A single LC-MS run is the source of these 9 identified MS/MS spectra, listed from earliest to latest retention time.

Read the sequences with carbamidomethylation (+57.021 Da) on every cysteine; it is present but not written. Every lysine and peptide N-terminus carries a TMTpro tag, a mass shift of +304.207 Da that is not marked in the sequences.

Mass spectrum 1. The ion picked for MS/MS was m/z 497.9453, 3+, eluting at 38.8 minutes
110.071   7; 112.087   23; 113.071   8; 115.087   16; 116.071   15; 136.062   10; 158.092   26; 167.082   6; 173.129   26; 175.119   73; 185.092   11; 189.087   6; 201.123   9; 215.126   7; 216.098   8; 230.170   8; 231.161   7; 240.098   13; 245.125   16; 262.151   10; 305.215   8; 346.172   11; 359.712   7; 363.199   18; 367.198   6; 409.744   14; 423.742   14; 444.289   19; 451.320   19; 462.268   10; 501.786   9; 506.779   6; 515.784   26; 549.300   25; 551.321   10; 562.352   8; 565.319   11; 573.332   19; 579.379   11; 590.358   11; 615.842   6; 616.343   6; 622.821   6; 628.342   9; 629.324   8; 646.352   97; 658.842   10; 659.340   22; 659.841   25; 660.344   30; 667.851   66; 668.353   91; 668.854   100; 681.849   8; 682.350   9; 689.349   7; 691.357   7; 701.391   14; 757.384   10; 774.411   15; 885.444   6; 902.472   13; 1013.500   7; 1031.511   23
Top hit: REQQPSVTSR
Confidence: almost certain, 99%
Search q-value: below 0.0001
Precursor neutral mass: 1490.814 Da
Fragment assignments:
- immonium R-NH3, 112.09
- y1-NH3, 158.09
- PS-H2O internal, 167.08
- VT-CO internal, 173.13
- y1, 175.12
- PS internal, 185.09
- TS internal, 189.09
- VT internal, 201.12
- b1²⁺, 231.16
- y2-NH3, 245.13
- y2, 262.15
- intact tag, 305.22
- y3-NH3, 346.17
- b3²⁺, 359.71
- y3, 363.20
- b4²⁺, 423.74
- y4, 462.27
- b6-H2O²⁺, 506.78
- b6²⁺, 515.78
- y5, 549.30
- b7²⁺, 565.32
- b2-NH3, 573.33
- b2, 590.36
- b8²⁺, 615.84
- b8²⁺ 13C, 616.34
- y6-H2O, 628.34
- y6-NH3, 629.32
- y6, 646.35
- b3-NH3, 701.39
- y7-NH3, 757.38
- y7, 774.41
- y8-NH3, 885.44
- y8, 902.47
- y9-H2O, 1013.50
- y9, 1031.51

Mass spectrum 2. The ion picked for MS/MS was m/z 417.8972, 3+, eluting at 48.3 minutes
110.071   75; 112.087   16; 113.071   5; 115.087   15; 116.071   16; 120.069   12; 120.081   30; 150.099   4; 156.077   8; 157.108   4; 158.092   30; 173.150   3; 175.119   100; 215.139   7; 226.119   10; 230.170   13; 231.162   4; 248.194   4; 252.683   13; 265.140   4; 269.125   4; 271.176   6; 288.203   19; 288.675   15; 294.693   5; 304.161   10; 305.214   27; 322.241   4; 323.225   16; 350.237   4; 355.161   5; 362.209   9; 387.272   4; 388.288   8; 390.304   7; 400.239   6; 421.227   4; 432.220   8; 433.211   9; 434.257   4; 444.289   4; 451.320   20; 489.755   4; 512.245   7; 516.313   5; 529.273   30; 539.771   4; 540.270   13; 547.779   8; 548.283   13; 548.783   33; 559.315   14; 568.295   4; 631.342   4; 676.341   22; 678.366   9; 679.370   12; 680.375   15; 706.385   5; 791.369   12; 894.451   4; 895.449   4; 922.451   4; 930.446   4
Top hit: RDFPQER
Confidence: almost certain, 99%
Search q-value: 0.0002
Precursor neutral mass: 1250.670 Da
Fragment assignments:
- immonium R-NH3, 112.09
- immonium F, 120.08
- y1-H2O, 157.11
- y1-NH3, 158.09
- y1, 175.12
- y5³⁺, 226.12
- b1²⁺, 231.16
- y4²⁺, 265.14
- b2²⁺, 288.68
- y2, 304.16
- intact tag, 305.21
- PQE internal, 355.16
- b3²⁺, 362.21
- y3, 432.22
- y4-NH3, 512.25
- y4, 529.27
- b2-NH3, 559.32
- y5, 676.34
- b3-NH3, 706.39
- y6, 791.37

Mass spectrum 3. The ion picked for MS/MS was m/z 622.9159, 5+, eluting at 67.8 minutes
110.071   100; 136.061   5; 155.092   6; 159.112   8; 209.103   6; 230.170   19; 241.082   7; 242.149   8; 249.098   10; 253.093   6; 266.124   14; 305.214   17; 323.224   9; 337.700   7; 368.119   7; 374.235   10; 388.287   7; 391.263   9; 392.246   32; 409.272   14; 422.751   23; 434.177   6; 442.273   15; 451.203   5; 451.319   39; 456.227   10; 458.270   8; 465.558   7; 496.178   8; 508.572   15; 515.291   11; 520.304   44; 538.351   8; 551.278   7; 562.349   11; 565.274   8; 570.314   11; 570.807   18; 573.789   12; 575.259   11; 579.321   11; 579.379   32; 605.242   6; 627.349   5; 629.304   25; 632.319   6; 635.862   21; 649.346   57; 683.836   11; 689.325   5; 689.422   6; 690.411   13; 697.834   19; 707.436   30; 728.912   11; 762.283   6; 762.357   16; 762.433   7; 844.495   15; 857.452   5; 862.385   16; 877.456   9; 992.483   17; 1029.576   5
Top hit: SQEIDDHQHEMSVLQNAHQQK
Confidence: almost certain, 99%
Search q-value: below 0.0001
Precursor neutral mass: 3109.543 Da
Fragment assignments:
- immonium H, 110.07
- AH internal, 209.10
- LQ internal, 242.15
- DH internal, 253.09
- HQ internal, 266.12
- intact tag, 305.21
- DDH internal, 368.12
- b1, 392.25
- y4²⁺, 422.75
- QNAH internal, 451.20
- y1, 451.32
- y5²⁺, 458.27
- b9³⁺, 465.56
- DDHQ internal, 496.18
- b10³⁺, 508.57
- y6²⁺, 515.29
- b2, 520.30
- y2-NH3, 562.35
- b7²⁺, 565.27
- y7-NH3²⁺, 570.81
- y7²⁺, 579.32
- y2, 579.38
- y8-NH3²⁺, 627.35
- b8²⁺, 629.30
- b3-NH3, 632.32
- y8²⁺, 635.86
- b3, 649.35
- b9-NH3²⁺, 689.33
- y3-H2O, 689.42
- y3-NH3, 690.41
- b9²⁺, 697.83
- y3, 707.44
- y10²⁺, 728.91
- b10²⁺, 762.36
- b4, 762.43
- y4, 844.50
- b12-H2O²⁺, 862.39
- b5, 877.46
- b6, 992.48
- y6, 1029.58

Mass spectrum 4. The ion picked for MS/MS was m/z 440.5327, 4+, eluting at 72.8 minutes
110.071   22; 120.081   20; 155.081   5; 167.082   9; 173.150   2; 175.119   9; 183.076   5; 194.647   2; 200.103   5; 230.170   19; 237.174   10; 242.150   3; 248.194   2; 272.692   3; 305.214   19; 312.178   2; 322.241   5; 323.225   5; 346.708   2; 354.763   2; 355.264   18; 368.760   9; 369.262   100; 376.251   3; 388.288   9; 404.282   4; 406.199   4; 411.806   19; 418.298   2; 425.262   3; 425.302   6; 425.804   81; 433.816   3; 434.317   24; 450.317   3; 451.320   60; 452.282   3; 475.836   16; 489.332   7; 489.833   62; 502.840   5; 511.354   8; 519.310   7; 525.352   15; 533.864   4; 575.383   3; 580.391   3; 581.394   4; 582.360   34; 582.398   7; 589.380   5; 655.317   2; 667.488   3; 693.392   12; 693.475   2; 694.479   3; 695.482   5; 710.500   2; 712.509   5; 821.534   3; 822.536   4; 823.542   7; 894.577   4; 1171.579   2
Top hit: KLQAQMK
Confidence: almost certain, 99%
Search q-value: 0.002
Precursor neutral mass: 1758.102 Da
Fragment assignments:
- QA internal, 200.10
- LQ internal, 242.15
- intact tag, 305.21
- b1²⁺, 369.26
- b2²⁺, 425.80
- y1, 451.32
- b3²⁺, 489.83
- b4²⁺, 525.35
- y2, 582.36
- b5²⁺, 589.38
- y3-NH3, 693.39

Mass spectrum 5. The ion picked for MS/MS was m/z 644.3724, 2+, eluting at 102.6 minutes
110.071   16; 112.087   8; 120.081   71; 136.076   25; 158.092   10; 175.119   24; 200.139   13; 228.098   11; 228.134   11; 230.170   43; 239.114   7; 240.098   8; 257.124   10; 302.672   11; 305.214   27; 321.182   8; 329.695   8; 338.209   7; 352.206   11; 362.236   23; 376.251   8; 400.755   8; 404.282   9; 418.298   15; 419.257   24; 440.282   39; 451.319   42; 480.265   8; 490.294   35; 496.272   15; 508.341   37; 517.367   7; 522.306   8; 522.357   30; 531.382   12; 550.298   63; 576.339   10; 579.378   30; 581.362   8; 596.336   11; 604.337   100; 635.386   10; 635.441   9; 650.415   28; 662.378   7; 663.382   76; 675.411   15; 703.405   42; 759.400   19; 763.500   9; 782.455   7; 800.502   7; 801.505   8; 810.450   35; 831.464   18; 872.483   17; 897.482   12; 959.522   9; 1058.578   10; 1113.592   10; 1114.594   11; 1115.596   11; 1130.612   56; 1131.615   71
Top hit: GFSYLLAGR
Confidence: highly likely, 90%
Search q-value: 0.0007
Precursor neutral mass: 1286.730 Da
Fragment assignments:
- immonium R-NH3, 112.09
- immonium F, 120.08
- immonium Y, 136.08
- y1-NH3, 158.09
- y1, 175.12
- intact tag, 305.21
- b1, 362.24
- b3, 596.34
- b4, 759.40
- b5, 872.48
Apparently also in the isolation window: NMLFSGTNIAAGK/3 at m/z 644.70, with y1 451.32, y2 508.34, b2 550.30, y3 579.38, y4 650.42, b3 663.38, y5 763.50, b4 810.45, b5 897.48

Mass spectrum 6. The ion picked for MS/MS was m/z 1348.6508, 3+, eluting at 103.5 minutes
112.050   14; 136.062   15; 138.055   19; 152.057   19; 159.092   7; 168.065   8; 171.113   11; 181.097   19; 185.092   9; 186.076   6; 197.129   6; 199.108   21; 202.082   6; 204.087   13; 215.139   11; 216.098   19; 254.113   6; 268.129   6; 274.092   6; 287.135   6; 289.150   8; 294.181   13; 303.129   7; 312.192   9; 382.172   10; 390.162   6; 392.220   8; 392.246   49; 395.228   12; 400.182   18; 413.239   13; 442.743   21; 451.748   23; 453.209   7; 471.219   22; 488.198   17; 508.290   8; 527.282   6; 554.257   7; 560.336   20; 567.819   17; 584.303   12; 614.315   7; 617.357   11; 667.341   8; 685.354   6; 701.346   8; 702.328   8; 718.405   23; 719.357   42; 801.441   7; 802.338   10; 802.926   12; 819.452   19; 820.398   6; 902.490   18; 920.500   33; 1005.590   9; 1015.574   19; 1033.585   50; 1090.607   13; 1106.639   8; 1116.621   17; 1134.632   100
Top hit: SPAGTTTLTPSSQALTETPTSSDWQSTDATPTLTNSS
Confidence: highly likely, 90%
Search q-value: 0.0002
Precursor neutral mass: 4042.931 Da
Fragment assignments:
- immonium W, 159.09
- TP-CO internal, 171.11
- TP-H2O internal, 181.10
- PS internal, 185.09
- TL-H2O internal, 197.13
- TP internal, 199.11
- NS internal, 202.08
- TL internal, 215.14
- SQ internal, 216.10
- SQA internal, 287.14
- LTP-H2O internal, 294.18
- SSQ internal, 303.13
- LTP internal, 312.19
- y4-H2O, 390.16
- b1, 392.25
- PSSQ internal, 400.18
- TLTP internal, 413.24
- PSSQA internal, 471.22
- PTSSD internal, 488.20
- PTLTN internal, 527.28
- b3, 560.34
- PSSQAL internal, 584.30
- PTLTNS internal, 614.32
- b4, 617.36
- y7-H2O, 701.35
- y7-NH3, 702.33
- b5, 718.41
- y7, 719.36
- b6-H2O, 801.44
- b6, 819.45
- y8, 820.40
- b7-H2O, 902.49
- b7, 920.50
- a8, 1005.59
- b8-H2O, 1015.57
- b8, 1033.59
- a9, 1106.64
- b9-H2O, 1116.62
- b9, 1134.63

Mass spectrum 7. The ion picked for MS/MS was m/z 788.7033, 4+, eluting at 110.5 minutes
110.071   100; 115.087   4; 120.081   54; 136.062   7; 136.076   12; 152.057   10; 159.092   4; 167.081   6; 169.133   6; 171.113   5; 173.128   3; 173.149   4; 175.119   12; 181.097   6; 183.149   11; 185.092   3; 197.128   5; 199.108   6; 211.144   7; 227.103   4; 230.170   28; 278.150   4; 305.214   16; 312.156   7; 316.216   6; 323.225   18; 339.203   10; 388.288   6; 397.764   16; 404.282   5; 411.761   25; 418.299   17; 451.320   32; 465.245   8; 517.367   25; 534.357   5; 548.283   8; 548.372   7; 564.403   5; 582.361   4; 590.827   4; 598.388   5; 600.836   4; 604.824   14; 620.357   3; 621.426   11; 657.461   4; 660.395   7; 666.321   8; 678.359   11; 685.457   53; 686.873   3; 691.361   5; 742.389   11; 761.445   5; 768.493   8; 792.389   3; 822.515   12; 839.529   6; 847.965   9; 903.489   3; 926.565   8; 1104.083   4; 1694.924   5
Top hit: IVPAHVPTPIQPTFGGATHSAFGLK
Confidence: highly likely, 90%
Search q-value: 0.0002
Precursor neutral mass: 3150.784 Da
Fragment assignments:
- immonium H, 110.07
- immonium F, 120.08
- VP-CO internal, 169.13
- GL internal, 171.11
- PT-H2O internal, 181.10
- PI-CO internal, 183.15
- VP internal, 197.13
- PT internal, 199.11
- PI internal, 211.14
- intact tag, 305.21
- PIQ internal, 339.20
- b5²⁺, 411.76
- b1, 418.30
- y1, 451.32
- b2, 517.37
- y2, 564.40
- y3, 621.43
- a4, 657.46
- b4, 685.46
- y4, 768.49
- b5, 822.52
- y5, 839.53
- y14²⁺, 847.97
- y6, 926.57
- y14, 1694.92

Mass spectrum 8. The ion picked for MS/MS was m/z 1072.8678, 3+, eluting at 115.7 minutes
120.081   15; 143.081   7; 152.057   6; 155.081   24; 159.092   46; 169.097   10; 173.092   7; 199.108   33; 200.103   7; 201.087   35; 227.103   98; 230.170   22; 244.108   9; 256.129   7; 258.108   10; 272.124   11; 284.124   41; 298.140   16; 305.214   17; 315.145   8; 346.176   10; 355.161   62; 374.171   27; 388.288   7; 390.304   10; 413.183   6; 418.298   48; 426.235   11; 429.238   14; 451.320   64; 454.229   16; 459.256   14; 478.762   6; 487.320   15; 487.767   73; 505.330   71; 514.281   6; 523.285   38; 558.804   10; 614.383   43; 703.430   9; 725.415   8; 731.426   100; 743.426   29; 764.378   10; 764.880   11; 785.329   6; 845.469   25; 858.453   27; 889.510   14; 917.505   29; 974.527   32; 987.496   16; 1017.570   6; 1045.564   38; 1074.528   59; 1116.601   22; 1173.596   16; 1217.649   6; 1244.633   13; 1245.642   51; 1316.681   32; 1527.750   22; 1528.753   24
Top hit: LSPEWGAAEAPEFPGEAVSEDEYK
Confidence: almost certain, 99%
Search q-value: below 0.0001
Precursor neutral mass: 3215.582 Da
Fragment assignments:
- immonium F, 120.08
- AA internal, 143.08
- PG internal, 155.08
- immonium W, 159.09
- AP internal, 169.10
- AE-CO internal, 173.09
- PE-CO internal, 199.11
- GAA internal, 200.10
- AE internal, 201.09
- PE internal, 227.10
- WG internal, 244.11
- GEA internal, 258.11
- AAE internal, 272.12
- PGE internal, 284.12
- EAP internal, 298.14
- intact tag, 305.21
- WGA internal, 315.15
- PGEA internal, 355.16
- PEF internal, 374.17
- a1, 390.30
- PEW internal, 413.18
- b1, 418.30
- y1, 451.32
- PGEAV internal, 454.23
- b2-H2O, 487.32
- b2, 505.33
- y2, 614.38
- a4, 703.43
- y3-H2O, 725.42
- b4, 731.43
- y3, 743.43
- y11²⁺, 764.38
- y11²⁺ 13C, 764.88
- y4, 858.45
- a5, 889.51
- b5, 917.51
- b6, 974.53
- y5, 987.50
- a7, 1017.57
- b7, 1045.56
- y6, 1074.53
- b8, 1116.60
- y7, 1173.60
- a9, 1217.65
- y8, 1244.63
- b9, 1245.64
- b10, 1316.68
- y11, 1527.75
- y11 13C, 1528.75

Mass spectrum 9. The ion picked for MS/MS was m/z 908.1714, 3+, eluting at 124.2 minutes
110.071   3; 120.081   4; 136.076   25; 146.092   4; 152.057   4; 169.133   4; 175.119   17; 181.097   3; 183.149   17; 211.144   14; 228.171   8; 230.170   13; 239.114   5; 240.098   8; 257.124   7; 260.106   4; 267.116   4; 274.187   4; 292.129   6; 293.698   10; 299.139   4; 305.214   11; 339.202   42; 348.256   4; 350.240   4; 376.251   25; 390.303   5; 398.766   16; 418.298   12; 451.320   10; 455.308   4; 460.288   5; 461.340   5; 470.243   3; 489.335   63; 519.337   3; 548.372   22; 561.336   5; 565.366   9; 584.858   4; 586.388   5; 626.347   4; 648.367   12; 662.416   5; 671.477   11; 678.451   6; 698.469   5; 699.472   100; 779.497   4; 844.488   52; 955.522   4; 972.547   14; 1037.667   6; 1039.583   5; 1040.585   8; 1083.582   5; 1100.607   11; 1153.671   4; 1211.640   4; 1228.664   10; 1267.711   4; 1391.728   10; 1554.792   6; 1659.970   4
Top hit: AIPLPIQMYYQQQPVSTSVVR
Confidence: almost certain, 99%
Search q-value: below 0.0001
Precursor neutral mass: 2721.492 Da
Fragment assignments:
- immonium Y, 136.08
- y1, 175.12
- IP-CO internal, 183.15
- IP internal, 211.14
- QQ internal, 257.12
- QM internal, 260.11
- y2, 274.19
- YQ internal, 292.13
- intact tag, 305.21
- PIQ internal, 339.20
- a1, 348.26
- b1, 376.25
- y4, 460.29
- a2, 461.34
- PIQM internal, 470.24
- b2, 489.34
- y5, 561.34
- b3, 586.39
- y6, 648.37
- a4, 671.48
- b4, 699.47
- y8, 844.49
- y9-NH3, 955.52
- y9, 972.55
- b7, 1037.67
- y10-NH3, 1083.58
- y10, 1100.61
- y11-NH3, 1211.64
- y11, 1228.66
- y12, 1391.73
- y13, 1554.79
Apparently also in the isolation window: LFLTMEINPK/2 at m/z 907.54, with y1 451.32, y2 548.37, b2 565.37, y3 662.42, b3 678.45, b4 779.50, b6 1039.58

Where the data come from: Derived from Homo sapiens. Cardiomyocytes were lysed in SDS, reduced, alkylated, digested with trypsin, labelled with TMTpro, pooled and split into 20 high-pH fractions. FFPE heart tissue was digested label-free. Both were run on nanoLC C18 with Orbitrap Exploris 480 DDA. Protease: trypsin. Precursors were fragmented using HCD; instrument: Orbitrap Exploris 480.